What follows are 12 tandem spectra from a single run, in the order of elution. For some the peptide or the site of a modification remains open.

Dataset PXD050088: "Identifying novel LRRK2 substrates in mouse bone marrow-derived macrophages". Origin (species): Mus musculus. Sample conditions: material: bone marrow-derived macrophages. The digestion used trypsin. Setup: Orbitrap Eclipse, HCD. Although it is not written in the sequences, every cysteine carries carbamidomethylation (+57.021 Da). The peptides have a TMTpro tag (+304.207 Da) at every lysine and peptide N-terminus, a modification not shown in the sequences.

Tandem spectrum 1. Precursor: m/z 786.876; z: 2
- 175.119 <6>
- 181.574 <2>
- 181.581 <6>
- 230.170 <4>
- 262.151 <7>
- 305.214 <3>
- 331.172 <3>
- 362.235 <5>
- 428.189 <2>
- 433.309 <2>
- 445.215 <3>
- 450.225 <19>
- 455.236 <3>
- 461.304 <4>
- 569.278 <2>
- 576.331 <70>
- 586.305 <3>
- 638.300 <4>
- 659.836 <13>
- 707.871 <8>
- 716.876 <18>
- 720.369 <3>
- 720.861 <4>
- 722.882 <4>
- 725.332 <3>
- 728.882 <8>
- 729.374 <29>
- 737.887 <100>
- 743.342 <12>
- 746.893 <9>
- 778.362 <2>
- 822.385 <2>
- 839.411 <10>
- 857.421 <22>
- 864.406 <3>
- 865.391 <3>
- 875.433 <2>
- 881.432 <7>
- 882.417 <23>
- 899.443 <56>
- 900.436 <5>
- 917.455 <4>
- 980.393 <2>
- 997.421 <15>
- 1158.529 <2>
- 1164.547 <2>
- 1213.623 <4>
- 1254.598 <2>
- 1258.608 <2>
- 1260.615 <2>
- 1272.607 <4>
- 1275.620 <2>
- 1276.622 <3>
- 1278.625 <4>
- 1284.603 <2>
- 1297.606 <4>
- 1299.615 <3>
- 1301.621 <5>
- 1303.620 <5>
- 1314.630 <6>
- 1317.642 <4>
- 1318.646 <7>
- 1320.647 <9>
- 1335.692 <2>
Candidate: GVDPNSRNS[+79.9663]SR [very likely]
Molecular formula: C53[13C]7H103N20[15N]2O25P
Cleavages seen: 5 of 10
Protein: Jupiter microtubule associated homolog 1 (Jpt1, P97825)
Organism: Mus musculus
Peak annotations: 175.119 -> y1; 262.151 -> y2; 997.421 -> y8; 362.235 -> b1; 461.304 -> b2; 576.331 -> b3; 331.172 -> y3-H3PO4; 445.215 -> y4-H3PO4; 899.443 -> y8-H3PO4; 980.393 -> y8-NH3; 450.225 -> y8-H3PO4++; 1213.623 -> b9-H3PO4; 433.309 -> a2; 737.887 -> p-H3PO4++; 778.362 -> p-NH3++; 455.236 -> int(PNSR); 569.278 -> int(PNSRN); 305.214 -> cleaved tag

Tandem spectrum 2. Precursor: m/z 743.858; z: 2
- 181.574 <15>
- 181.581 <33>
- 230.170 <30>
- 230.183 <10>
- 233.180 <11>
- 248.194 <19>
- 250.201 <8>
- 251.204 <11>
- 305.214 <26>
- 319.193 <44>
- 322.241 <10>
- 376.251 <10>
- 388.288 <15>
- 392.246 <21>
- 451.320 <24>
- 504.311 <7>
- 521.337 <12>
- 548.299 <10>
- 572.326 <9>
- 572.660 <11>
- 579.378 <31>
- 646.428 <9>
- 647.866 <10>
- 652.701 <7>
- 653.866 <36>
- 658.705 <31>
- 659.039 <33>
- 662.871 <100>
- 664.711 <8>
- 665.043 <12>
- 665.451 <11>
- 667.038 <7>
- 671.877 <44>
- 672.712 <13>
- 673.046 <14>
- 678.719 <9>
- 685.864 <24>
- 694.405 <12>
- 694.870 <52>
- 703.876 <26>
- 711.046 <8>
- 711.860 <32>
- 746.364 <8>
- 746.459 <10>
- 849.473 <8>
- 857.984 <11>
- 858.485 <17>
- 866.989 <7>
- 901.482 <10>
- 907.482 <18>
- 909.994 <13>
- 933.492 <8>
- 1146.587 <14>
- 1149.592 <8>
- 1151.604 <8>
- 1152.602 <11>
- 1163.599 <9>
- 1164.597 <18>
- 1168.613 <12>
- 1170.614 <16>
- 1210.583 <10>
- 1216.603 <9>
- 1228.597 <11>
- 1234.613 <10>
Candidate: SS[+79.9663]SM[+15.9949]DQK [toss-up]; else SSS[+79.9663]M[+15.9949]DQK [long shot]
Protein: Kinesin-like protein KIF1B (Kif1b, Q60575)
Organism: Mus musculus
Peak annotations, assuming the first: 451.320 -> y1; 579.378 -> y2; 694.405 -> y3; 392.246 -> b1; 548.299 -> b3-H3PO4; 694.870 -> p-H3PO4++; 711.860 -> p-CH4SO++; 305.214 -> cleaved tag

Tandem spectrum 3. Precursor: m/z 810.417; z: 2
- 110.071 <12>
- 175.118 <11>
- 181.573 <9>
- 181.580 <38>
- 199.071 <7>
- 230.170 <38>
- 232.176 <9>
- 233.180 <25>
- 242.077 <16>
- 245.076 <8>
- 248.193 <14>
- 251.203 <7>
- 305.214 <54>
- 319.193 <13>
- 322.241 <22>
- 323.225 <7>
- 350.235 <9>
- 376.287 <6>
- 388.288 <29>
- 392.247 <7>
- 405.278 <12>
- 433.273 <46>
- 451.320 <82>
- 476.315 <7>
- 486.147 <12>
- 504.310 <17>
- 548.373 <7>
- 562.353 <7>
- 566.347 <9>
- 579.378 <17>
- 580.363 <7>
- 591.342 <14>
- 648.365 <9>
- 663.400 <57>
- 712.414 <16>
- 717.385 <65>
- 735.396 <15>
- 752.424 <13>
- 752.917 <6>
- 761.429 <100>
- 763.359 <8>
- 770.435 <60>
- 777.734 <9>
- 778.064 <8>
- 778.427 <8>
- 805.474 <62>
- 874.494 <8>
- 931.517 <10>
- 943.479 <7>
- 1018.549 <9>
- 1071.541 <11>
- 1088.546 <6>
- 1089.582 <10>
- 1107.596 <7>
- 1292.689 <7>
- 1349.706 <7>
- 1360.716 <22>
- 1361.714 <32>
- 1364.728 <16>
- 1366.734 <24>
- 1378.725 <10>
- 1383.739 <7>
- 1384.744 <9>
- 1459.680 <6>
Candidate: QASGS[+79.9663]PEQK [near certain]
Molecular formula: C53[13C]14H113N14[15N]4O25P
Cleavages seen: 7 of 8
Protein: Leucine-rich repeat flightless-interacting protein 1 (Lrrfip1, Q3UZ39)
Organism: Mus musculus
Peak annotations: 451.320 -> y1; 579.378 -> y2; 805.474 -> y4; 433.273 -> b1; 504.310 -> b2; 591.342 -> b3; 648.365 -> b4; 562.353 -> y2-NH3; 874.494 -> y5-H3PO4; 931.517 -> y6-H3PO4; 1018.549 -> y7-H3PO4; 1089.582 -> y8-H3PO4; 717.385 -> b5-H3PO4; 943.479 -> b7-H3PO4; 1071.541 -> b8-H3PO4; 405.278 -> a1; 476.315 -> a2; 761.429 -> p-H3PO4++; 305.214 -> cleaved tag

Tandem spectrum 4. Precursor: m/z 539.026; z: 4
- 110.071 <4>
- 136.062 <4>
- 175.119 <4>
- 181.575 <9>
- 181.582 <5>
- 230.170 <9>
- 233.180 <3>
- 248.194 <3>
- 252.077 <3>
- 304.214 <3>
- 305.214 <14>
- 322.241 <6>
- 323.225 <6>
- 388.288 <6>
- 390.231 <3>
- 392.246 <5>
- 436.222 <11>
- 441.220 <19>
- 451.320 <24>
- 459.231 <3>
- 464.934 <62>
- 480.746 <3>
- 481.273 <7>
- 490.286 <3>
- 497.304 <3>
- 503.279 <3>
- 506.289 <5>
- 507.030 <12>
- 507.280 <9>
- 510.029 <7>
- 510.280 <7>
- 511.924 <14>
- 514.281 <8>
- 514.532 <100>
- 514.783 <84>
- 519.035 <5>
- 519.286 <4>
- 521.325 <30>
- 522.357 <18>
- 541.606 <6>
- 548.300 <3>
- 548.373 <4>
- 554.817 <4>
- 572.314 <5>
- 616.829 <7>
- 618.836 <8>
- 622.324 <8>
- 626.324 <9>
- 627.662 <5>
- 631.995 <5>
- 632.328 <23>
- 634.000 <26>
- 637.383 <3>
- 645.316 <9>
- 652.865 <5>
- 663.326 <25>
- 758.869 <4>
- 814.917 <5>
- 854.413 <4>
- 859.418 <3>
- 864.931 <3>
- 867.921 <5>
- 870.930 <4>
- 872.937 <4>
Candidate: SS[+79.9663]SDAGRDRLSDAK [toss-up]; else SSS[+79.9663]DAGRDRLSDAK [toss-up]
Protein: Neuron navigator 1 (Nav1, Q8CH77)
Organism: Mus musculus
Peak annotations, assuming the first: 451.320 -> y1; 522.357 -> y2; 637.383 -> y3; 497.304 -> y6++; 554.817 -> y7++; 464.934 -> y10+++; 503.279 -> y11+++; 392.246 -> b1; 652.865 -> y9-NH3++; 548.300 -> b3-H3PO4; 663.326 -> b4-H3PO4; 514.532 -> p-H3PO4++++; 305.214 -> cleaved tag; 514.783 -> p-H3PO4++++ 13C

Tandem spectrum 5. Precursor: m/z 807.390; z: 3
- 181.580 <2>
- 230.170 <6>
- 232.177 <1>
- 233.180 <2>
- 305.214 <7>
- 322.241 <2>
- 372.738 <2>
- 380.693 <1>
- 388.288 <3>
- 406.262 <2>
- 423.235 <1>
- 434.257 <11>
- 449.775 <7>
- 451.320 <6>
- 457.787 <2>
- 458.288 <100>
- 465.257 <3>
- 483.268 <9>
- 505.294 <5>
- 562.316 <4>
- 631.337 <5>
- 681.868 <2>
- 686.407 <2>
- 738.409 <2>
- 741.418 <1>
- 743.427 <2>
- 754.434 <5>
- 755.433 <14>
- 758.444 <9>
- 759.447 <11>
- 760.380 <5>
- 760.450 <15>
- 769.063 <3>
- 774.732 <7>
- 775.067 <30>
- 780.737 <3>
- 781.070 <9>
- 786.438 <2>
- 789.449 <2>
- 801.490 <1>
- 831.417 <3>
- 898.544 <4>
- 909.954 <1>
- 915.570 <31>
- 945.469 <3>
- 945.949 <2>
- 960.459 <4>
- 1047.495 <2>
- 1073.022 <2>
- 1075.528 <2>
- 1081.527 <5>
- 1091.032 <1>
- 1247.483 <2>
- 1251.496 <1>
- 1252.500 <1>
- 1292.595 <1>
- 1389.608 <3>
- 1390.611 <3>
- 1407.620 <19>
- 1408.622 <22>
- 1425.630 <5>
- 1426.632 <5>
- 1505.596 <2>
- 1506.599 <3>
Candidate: EAGS[+79.9663]EAESSSADPGPGRK [near certain]
Molecular formula: C84[13C]14H161N24[15N]4O40P
Cleavages seen: 6 of 17
Protein: Ribosomal RNA processing protein 1 homolog A (Rrp1, P56183)
Organism: Mus musculus
Peak annotations: 451.320 -> y1; 915.570 -> y6; 458.288 -> y6++; 681.868 -> y11++; 434.257 -> b1; 505.294 -> b2; 562.316 -> b3; 1505.596 -> b12; 372.738 -> y4-NH3++; 801.490 -> y5-NH3; 898.544 -> y6-NH3; 449.775 -> y6-NH3++; 631.337 -> b4-H3PO4; 760.380 -> b5-H3PO4; 831.417 -> b6-H3PO4; 960.459 -> b7-H3PO4; 1047.495 -> b8-H3PO4; 1292.595 -> b11-H3PO4; 1407.620 -> b12-H3PO4; 406.262 -> a1; 774.732 -> p-H3PO4+++; 465.257 -> int(PGPGR); 305.214 -> cleaved tag; 1408.622 -> b12-H3PO4 13C; 1506.599 -> b12 13C

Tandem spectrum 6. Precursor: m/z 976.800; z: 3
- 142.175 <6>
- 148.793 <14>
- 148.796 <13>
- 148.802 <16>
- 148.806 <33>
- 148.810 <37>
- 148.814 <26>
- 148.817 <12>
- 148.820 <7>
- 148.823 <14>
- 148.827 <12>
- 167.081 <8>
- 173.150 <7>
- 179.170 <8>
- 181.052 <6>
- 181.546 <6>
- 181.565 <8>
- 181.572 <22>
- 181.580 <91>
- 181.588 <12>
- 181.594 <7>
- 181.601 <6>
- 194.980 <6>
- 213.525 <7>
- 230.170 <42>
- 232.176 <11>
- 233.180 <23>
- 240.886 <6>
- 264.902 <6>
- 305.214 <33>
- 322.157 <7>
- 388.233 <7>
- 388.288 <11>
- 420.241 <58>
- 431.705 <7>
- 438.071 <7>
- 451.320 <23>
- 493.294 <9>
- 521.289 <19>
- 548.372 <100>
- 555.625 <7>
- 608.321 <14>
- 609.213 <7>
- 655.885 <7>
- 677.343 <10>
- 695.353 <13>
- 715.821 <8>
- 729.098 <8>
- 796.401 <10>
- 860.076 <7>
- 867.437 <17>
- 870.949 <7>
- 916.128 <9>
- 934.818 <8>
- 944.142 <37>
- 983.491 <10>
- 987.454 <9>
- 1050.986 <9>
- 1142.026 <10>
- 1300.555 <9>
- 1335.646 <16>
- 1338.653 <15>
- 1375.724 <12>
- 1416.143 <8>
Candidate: DTSSTASCGEGTTRQEQLS[+79.9663]PK [near certain]
Molecular formula: C103[13C]14H197N30[15N]4O48PS
Cleavages seen: 9 of 20
Protein: Nuclear receptor coactivator 3 (Ncoa3, O09000)
Organism: Mus musculus
Peak annotations: 451.320 -> y1; 548.372 -> y2; 420.241 -> b1; 521.289 -> b2; 608.321 -> b3; 695.353 -> b4; 796.401 -> b5; 867.437 -> b6; 1300.555 -> b10; 677.343 -> b4-H2O; 1142.026 -> b19-H3PO4++; 493.294 -> a2; 944.142 -> p-H3PO4+++; 305.214 -> cleaved tag

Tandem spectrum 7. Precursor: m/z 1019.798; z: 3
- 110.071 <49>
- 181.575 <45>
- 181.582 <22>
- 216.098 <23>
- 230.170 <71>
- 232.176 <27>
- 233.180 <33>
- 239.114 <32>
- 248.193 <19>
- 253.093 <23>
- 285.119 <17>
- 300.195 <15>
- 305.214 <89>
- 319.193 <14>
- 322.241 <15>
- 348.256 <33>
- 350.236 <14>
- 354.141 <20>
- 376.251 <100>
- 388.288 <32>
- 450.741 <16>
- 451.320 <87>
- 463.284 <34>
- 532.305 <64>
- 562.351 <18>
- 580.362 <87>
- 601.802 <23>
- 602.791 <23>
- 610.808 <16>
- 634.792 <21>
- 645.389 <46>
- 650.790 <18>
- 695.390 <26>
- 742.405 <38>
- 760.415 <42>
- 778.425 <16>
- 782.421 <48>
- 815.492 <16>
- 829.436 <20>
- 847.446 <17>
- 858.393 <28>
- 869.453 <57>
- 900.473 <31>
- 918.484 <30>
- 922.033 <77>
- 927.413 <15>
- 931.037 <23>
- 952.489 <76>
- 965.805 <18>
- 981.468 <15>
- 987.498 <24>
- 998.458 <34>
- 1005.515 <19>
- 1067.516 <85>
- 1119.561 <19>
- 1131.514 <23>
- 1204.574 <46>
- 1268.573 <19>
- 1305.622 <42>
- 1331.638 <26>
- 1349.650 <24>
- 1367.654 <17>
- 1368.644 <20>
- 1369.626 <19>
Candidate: ASS[+79.9663]IDSASNTELQTHDM[+15.9949]SSDEK [near certain]
Molecular formula: C108[13C]14H200N29[15N]4O53PS
Cleavages seen: 11 of 21
Protein: Lipopolysaccharide-responsive and beige-like anchor protein (Lrba, Q9ESE1)
Organism: Mus musculus
Peak annotations: 451.320 -> y1; 580.362 -> y2; 695.390 -> y3; 782.421 -> y4; 869.453 -> y5; 1131.514 -> y7; 1268.573 -> y8; 634.792 -> y8++; 1369.626 -> y9; 376.251 -> b1; 463.284 -> b2; 858.393 -> b5; 562.351 -> y2-H2O; 952.489 -> y6-CH4SO; 1067.516 -> y7-CH4SO; 1204.574 -> y8-CH4SO; 602.791 -> y8-CH4SO++; 1305.622 -> y9-CH4SO; 532.305 -> b3-H3PO4; 645.389 -> b4-H3PO4; 760.415 -> b5-H3PO4; 847.446 -> b6-H3PO4; 927.413 -> b6-H2O; 918.484 -> b7-H3PO4; 998.458 -> b7-H2O; 1005.515 -> b8-H3PO4; 1119.561 -> b9-H3PO4; 1349.650 -> b11-H3PO4; 348.256 -> a1; 216.098 -> int(NT); 239.114 -> int(TH); 253.093 -> int(HD); 354.141 -> int(THD); 110.071 -> imm. H; 305.214 -> cleaved tag

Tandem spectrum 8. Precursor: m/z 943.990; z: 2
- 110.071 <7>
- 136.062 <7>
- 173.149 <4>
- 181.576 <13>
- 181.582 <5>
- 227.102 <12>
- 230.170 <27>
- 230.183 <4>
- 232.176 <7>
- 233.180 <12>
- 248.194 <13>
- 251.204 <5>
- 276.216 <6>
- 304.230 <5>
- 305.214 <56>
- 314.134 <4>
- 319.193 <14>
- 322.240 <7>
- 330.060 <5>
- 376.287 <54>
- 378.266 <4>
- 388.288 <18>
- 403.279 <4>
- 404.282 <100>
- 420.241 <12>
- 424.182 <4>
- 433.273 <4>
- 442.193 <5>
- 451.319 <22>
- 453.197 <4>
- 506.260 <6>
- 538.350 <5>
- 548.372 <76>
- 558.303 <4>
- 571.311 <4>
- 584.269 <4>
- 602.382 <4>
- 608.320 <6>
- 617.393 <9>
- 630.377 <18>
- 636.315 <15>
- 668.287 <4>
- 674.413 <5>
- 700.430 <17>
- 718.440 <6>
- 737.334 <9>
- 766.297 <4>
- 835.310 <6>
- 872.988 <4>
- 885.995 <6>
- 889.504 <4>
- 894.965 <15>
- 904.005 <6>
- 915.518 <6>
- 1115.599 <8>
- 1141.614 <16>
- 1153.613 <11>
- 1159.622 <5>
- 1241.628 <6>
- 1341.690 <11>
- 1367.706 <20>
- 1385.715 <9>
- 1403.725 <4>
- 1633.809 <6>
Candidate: VPEPESQTS[+79.9663]PK [very likely]
Molecular formula: C67[13C]14H134N15[15N]4O29P
Cleavages seen: 4 of 10
Protein: PAN2-PAN3 deadenylation complex catalytic subunit Pan2 (Pan2, Q8BGF7)
Organism: Mus musculus
Peak annotations: 451.319 -> y1; 548.372 -> y2; 404.282 -> b1; 630.377 -> b3; 617.393 -> y3-H3PO4; 718.440 -> y4-H3PO4; 1159.622 -> y8-H3PO4; 1385.715 -> y10-H3PO4; 1241.628 -> b9-H3PO4; 376.287 -> a1; 602.382 -> a3; 314.134 -> int(PES); 442.193 -> int(PESQ); 453.197 -> int(PEPE); 668.287 -> int(PEPESQ); 305.214 -> cleaved tag

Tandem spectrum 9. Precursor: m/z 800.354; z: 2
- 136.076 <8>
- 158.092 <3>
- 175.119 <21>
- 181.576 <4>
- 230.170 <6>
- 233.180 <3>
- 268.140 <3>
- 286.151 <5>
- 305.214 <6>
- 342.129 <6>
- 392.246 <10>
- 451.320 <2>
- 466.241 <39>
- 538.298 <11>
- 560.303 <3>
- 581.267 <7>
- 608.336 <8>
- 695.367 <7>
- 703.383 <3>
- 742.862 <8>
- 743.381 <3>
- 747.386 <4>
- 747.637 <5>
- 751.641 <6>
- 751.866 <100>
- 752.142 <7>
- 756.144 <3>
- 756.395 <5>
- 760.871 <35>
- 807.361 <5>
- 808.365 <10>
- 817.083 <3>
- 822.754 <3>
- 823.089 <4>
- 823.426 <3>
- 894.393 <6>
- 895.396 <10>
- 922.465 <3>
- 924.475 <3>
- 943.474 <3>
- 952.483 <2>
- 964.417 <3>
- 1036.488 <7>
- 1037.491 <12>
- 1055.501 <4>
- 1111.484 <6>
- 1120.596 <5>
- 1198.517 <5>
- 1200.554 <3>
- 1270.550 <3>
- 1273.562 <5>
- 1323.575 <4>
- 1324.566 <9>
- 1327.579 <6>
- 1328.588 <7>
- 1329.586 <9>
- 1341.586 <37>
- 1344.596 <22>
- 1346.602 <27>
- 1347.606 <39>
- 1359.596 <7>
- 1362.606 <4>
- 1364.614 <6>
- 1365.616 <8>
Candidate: SFS[+79.9663]SPEDYQR [very likely]
Molecular formula: C60[13C]7H100N15[15N]2O26P
Cleavages seen: 6 of 9
Protein: RNA-binding protein 7 (Rbm7, Q9CQT2)
Organism: Mus musculus
Peak annotations: 175.119 -> y1; 466.241 -> y3; 581.267 -> y4; 807.361 -> y6; 894.393 -> y7; 392.246 -> b1; 158.092 -> y1-NH3; 286.151 -> y2-NH3; 608.336 -> b3-H3PO4; 695.367 -> b4-H3PO4; 1036.488 -> b7-H3PO4; 136.076 -> imm. Y; 305.214 -> cleaved tag

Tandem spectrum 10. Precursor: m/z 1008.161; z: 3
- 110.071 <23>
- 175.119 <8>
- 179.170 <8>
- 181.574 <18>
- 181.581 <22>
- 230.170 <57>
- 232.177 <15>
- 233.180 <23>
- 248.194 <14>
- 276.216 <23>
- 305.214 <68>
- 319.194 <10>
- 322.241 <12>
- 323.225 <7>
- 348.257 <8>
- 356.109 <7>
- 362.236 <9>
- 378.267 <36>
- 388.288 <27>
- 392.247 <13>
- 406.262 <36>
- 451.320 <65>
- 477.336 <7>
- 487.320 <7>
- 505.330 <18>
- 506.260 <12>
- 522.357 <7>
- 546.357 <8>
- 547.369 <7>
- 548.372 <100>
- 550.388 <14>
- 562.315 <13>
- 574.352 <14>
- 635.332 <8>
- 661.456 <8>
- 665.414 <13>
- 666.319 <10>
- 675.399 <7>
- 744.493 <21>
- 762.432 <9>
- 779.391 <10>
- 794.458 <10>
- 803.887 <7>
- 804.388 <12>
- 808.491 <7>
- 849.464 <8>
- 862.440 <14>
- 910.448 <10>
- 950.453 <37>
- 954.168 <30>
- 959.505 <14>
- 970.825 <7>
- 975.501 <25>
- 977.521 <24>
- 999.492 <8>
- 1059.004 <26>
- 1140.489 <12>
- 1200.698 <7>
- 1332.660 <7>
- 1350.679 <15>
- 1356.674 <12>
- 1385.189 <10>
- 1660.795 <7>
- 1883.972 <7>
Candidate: TVS[+79.9663]TSSQPEENVDRANDM[+15.9949]LPK [likely]; else TVSTS[+79.9663]SQPEENVDRANDM[+15.9949]LPK [long shot]; else TVST[+79.9663]SSQPEENVDRANDM[+15.9949]LPK [long shot]; else TVSTSS[+79.9663]QPEENVDRANDM[+15.9949]LPK [long shot]
Protein: Tyrosine-protein kinase ABL2 (Abl2, Q4JIM5)
Organism: Mus musculus
Peak annotations, assuming the first: 451.320 -> y1; 548.372 -> y2; 661.456 -> y3; 808.491 -> y4; 406.262 -> b1; 505.330 -> b2; 744.493 -> y4-CH4SO; 1200.698 -> y8-CH4SO; 1883.972 -> y14-CH4SO; 487.320 -> b2-H2O; 574.352 -> b3-H3PO4; 675.399 -> b4-H3PO4; 762.432 -> b5-H3PO4; 849.464 -> b6-H3PO4; 977.521 -> b7-H3PO4; 1332.660 -> b10-H3PO4; 1660.795 -> b13-H3PO4; 1059.004 -> b17-H3PO4++; 378.267 -> a1; 477.336 -> a2; 975.501 -> p-H3PO4+++; 305.214 -> cleaved tag

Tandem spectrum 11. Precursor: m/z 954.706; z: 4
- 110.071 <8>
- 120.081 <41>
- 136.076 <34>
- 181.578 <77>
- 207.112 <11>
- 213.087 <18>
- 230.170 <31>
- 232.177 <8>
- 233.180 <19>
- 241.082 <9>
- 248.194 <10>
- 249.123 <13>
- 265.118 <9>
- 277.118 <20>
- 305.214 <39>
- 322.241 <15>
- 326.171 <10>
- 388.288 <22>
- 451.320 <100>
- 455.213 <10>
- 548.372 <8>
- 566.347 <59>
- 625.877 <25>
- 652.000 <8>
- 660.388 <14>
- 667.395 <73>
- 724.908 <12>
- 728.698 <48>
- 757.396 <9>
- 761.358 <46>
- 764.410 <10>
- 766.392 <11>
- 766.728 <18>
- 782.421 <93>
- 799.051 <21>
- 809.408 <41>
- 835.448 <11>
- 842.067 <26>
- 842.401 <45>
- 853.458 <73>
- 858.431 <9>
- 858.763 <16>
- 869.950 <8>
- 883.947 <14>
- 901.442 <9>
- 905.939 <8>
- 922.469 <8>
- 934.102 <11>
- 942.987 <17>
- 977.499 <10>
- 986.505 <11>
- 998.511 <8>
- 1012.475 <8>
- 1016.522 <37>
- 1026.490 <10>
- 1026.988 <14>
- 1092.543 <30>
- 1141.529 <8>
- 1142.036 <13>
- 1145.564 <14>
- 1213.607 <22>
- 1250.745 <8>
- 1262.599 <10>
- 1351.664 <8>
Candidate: NQRKDS[+79.9663]EGYSESPDLEFEYADTDK [near certain]
Molecular formula: C143[13C]21H251N34[15N]6O61P
Cleavages seen: 12 of 23
Protein: Striatin-interacting protein 1 (Strip1, Q8C079)
Organism: Mus musculus
Peak annotations: 451.320 -> y1; 566.347 -> y2; 667.395 -> y3; 782.421 -> y4; 853.458 -> y5; 1016.522 -> y6; 1145.564 -> y7; 1250.745 -> b5; 625.877 -> b5++; 883.947 -> b9++; 1141.529 -> b14++; 761.358 -> b14+++; 799.051 -> b15+++; 1262.599 -> b16++; 842.067 -> b16+++; 934.102 -> b18+++; 764.410 -> y4-H2O; 835.448 -> y5-H2O; 998.511 -> y6-H2O; 660.388 -> b6-H3PO4++; 724.908 -> b7-H3PO4++; 942.987 -> b11-H3PO4++; 986.505 -> b12-H3PO4++; 1026.490 -> b12-H2O++; 1026.988 -> b12-NH3++; 1092.543 -> b14-H3PO4++; 1213.607 -> b16-H3PO4++; 1351.664 -> b18-H3PO4++; 213.087 -> int(PD); 249.123 -> int(EF-CO); 277.118 -> int(EF); 326.171 -> int(PDL); 455.213 -> int(PDLE); 120.081 -> imm. F; 136.076 -> imm. Y; 305.214 -> cleaved tag; 842.401 -> b16+++ 13C; 1142.036 -> b14++ 13C

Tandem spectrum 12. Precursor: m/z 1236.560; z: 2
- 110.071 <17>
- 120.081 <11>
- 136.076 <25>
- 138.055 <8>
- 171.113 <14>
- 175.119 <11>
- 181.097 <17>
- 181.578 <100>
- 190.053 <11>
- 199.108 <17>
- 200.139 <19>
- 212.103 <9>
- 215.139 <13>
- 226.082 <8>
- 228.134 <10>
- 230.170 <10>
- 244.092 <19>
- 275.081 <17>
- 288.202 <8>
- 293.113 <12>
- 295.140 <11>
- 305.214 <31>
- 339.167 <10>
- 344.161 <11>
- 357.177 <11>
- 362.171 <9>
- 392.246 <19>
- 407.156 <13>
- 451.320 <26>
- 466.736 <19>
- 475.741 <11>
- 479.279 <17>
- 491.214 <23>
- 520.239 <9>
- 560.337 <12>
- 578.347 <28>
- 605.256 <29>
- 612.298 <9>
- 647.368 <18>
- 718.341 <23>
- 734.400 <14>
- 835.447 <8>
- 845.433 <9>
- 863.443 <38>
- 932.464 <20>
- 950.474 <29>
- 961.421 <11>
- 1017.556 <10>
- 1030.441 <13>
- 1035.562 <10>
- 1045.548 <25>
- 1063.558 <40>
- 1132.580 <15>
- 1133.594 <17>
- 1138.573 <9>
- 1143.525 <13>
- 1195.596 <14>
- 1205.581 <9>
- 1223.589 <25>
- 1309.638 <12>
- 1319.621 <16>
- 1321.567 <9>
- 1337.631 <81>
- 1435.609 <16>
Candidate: SSVS[+79.9663]SESLCNPTYENILTS [likely]; else SSVSS[+79.9663]ESLCNPTYENILTS [long shot]
Protein: Membrane-spanning 4-domains subfamily A member 6D (Ms4a6d, Q99N07)
Organism: Mus musculus
Peak annotations, assuming the first: 392.246 -> b1; 479.279 -> b2; 578.347 -> b3; 961.421 -> b6; 1321.567 -> b9; 1435.609 -> b10; 560.337 -> b3-H2O; 647.368 -> b4-H3PO4; 734.400 -> b5-H3PO4; 863.443 -> b6-H3PO4; 950.474 -> b7-H3PO4; 1030.441 -> b7-H2O; 1063.558 -> b8-H3PO4; 1143.525 -> b8-H2O; 1223.589 -> b9-H3PO4; 1337.631 -> b10-H3PO4; 339.167 -> int(ENI-H2O); 344.161 -> int(PTY-H2O); 357.177 -> int(ENI); 362.171 -> int(PTY); 407.156 -> int(YEN); 491.214 -> int(PTYE); 520.239 -> int(YENI); 605.256 -> int(PTYEN); 718.341 -> int(PTYENI); 136.076 -> imm. Y; 305.214 -> cleaved tag